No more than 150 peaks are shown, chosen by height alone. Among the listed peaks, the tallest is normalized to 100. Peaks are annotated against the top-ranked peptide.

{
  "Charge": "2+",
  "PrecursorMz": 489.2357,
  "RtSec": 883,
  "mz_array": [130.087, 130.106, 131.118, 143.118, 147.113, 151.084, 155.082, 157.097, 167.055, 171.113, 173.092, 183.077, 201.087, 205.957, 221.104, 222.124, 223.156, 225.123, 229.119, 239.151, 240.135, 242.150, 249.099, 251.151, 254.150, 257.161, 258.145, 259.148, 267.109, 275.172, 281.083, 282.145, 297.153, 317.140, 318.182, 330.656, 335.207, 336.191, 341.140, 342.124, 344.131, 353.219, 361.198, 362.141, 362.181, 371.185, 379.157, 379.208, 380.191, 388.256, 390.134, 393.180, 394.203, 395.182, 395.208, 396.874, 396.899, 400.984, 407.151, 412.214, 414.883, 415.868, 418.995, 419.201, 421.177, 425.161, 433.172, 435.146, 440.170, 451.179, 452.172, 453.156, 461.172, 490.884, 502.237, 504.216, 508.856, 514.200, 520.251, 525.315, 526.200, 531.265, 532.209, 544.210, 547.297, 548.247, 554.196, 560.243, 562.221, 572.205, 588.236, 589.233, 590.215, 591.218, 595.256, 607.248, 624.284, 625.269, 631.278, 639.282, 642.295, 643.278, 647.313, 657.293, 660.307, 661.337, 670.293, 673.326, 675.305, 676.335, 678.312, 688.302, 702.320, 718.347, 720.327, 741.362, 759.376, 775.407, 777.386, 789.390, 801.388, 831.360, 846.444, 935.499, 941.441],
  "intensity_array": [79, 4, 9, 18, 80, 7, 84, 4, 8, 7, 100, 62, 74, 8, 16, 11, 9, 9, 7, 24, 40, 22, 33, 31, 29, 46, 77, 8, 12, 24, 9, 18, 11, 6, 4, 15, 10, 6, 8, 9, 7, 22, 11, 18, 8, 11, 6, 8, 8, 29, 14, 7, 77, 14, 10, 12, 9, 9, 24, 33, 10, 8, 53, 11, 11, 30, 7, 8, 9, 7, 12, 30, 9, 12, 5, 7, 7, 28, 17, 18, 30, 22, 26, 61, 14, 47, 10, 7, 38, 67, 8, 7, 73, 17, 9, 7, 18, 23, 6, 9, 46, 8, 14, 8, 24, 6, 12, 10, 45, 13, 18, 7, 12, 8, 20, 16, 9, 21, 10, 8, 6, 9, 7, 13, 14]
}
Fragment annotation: 130.09 y_1-NH3, 147.11 y_1, 173.09 a_2, 183.08 b_2-H2O, 201.09 b_2, 257.16 y_2-H2O, 258.15 y_2-NH3, 259.15 y_2-NH3 isotope, 275.17 y_2, 282.15 b_3-H2O, 330.66 y_5-H2O++, 379.21 int(HLQ), 380.19 y_6-H2O++, 388.26 y_3, 390.13 int(VE[Cation:Al]H), 425.16 a_4, 435.15 b_4-H2O, 453.16 b_4, 461.17 int(AVE[Cation:Al]H), 525.32 y_4, 532.21 int(E[Cation:Al]HLQ), 562.22 a_5, 572.21 b_5-H2O, 590.22 b_5, 591.22 b_5 isotope, 660.31 y_5-H2O, 678.31 y_5, 759.38 y_6-H2O, 777.39 y_6, 831.36 b_7
Top candidate: EAVEHLQK with an aluminium ion in place of three protons (+23.958 Da) (unlocalised)
Match confidence: 90%
Source protein: Apolipoprotein A-IV (APOA4, F6RZ27)
Position in protein: 44-51
Protein's organism: Equus caballus
Precursor neutral mass: 976.457 Da

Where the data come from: The sample originates from Equus caballus. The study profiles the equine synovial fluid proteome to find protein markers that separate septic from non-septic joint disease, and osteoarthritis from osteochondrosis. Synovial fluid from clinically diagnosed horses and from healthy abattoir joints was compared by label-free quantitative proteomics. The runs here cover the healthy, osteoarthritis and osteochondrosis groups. Sample details: material: synovial fluid; health: healthy; collection: post mortem, abattoir; extract: ProteoMiner low-abundance protein enrichment, on-bead tryptic digest. Proteins were digested with trypsin. The mass spectrometer used for acquisition was Q Exactive.